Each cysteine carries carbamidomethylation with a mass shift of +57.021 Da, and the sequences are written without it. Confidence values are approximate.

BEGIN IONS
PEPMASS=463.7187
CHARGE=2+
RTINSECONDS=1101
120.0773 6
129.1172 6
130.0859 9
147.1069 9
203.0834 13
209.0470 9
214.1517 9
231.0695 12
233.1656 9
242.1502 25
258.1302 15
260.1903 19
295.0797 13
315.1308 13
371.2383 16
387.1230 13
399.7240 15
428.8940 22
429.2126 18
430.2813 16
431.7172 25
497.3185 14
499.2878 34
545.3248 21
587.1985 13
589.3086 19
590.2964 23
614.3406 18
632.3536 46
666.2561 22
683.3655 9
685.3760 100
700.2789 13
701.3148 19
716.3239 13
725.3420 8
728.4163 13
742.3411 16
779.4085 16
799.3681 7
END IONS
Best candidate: M(+15.99)M(+15.99)SLTPSK 0.90
Modified residues: oxidation on M1 and oxidation on M2 | Chemical formula: C37H67N9O14S2 | Mass error: -2.2 ppm | Share of listed intensity explained: 23% | Observed mass: 925.423 Da | Stretches of unproven order: L4-K8
Peak annotations:
  130.0859 y(1)-NH3
  295.0797 b(2)
  431.7172 parent-CH4SO++
  545.3248 y(5)
  614.3406 y(6)-H2O
  632.3536 y(6)
  716.3239 b(7)-CH4SO
  779.4085 y(7)

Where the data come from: Enzyme: trypsin.